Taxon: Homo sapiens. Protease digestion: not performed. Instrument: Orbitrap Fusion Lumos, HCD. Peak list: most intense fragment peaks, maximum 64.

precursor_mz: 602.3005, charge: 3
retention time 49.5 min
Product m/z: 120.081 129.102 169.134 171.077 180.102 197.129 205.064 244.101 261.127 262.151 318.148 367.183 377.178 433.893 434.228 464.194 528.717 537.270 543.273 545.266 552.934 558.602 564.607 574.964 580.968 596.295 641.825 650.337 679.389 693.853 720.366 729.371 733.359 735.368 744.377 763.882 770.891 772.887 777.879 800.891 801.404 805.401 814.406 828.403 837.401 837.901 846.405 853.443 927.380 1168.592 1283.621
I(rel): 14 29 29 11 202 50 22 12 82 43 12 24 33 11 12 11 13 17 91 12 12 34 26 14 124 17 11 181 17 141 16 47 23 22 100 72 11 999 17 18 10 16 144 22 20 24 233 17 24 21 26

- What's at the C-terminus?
  Serine, S.

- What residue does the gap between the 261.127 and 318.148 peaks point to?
  The distance between the peaks is 57.021, which fits the residue mass of glycine (G), 57.021.

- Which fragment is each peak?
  [(772.887, "y14++"), (846.405, "y15++"), (650.337, "b12++"), (814.406, "y15-CH4SO++"), (693.853, "y12++"), (580.968, "parent-CH4SO+++"), (744.377, "y13++"), (261.127, "b2"), (763.882, "y14-H2O++"), (197.129, "b2-CH4SO"), (262.151, "y2"), (377.178, "y3"), (564.607, "y15+++"), (837.901, "y15-H2O++ isotope"), (367.183, "y6++"), (733.359, "y6"), (205.064, "int M[+15.9949]G"), (735.368, "y13-H2O++"), (837.401, "y15-H2O++"), (596.295, "parent-H2O+++"), (318.148, "b3"), (545.266, "y9++"), (641.825, "b12-NH3++")]

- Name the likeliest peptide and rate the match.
  #1 IM[+15.9949]GTSPLQIDRAEDRS (99%)